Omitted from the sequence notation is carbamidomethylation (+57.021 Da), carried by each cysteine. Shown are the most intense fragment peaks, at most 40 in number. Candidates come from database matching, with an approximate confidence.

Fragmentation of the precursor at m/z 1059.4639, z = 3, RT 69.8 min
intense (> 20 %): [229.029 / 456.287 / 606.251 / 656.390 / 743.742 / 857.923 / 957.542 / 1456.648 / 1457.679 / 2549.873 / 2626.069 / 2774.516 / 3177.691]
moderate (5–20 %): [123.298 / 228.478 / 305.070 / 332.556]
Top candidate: KEVVSLTEACCAEGADPDCYDTRTSALSA
Probability: 0.60
Peak annotations: 456.287 -> b4, 656.390 -> b6, 957.542 -> b9, 1456.648 -> y13

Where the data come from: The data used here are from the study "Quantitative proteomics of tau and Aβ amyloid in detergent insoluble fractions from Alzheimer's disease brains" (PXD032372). The sample originates from Homo sapiens. Sample details: material: frontal cortex; clinical group: Alzheimer's disease. Digest: Lys-N. Mass spectrometer: Orbitrap Eclipse. Fragmentation method: HCD.